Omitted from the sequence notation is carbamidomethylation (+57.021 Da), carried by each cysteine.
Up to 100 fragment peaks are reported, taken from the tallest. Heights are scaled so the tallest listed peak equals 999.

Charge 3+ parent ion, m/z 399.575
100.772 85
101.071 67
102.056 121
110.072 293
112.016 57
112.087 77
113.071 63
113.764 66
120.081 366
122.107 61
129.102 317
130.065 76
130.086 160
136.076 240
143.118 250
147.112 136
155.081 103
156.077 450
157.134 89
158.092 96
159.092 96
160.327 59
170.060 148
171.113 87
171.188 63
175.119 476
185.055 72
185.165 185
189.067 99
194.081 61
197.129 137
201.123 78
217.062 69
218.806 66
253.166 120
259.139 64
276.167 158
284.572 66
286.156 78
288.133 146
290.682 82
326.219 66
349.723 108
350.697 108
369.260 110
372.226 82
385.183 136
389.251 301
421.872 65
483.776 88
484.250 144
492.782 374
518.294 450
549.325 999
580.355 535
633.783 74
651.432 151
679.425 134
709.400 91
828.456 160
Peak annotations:
y1 +R 175.119
y2 +T 276.167
y3 +L 389.251
y4 +E 518.294
y8 828.456
y9^2 +R 492.782
y10^2 +L 549.325
b3 +VLR 369.260
b6 +PGG 580.355
b6^2 290.682
b7 +V 679.425
y1-NH3 158.092
y2-NH3 259.139
y3-NH3 372.226
y9-H2O^2 483.776
b5-H2O^2 253.166
a2 185.165
a7 651.432
internal-PG 155.081
imm E 102.056
imm R-NH3 112.087
Shortlist:
- VLRPGGVELTR [99%]
Modified residues: none
Elemental formula: C52H93N17O15
Monoisotopic mass: 1195.7037 Da
Explained intensity: 50%
Cleavages seen: 8 of 10
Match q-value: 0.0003
From protein: Possible methyltransferase (Methylase) (Rv2622, I6XES4)
Taxon: Mycobacterium tuberculosis
Order not shown by the fragments: P4-G6

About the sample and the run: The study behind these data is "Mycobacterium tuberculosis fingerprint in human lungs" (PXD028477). The study covers Homo sapiens and Mycobacterium tuberculosis H37Rv. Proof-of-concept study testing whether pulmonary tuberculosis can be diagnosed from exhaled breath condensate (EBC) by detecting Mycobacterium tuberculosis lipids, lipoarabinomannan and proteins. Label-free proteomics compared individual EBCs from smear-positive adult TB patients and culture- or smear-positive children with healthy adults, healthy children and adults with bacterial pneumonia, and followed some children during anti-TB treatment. Experimental condition: material: exhaled breath condensate; extract: total protein, trypsin digest. Proteins were digested with trypsin. Spectra from Q Exactive HF-X.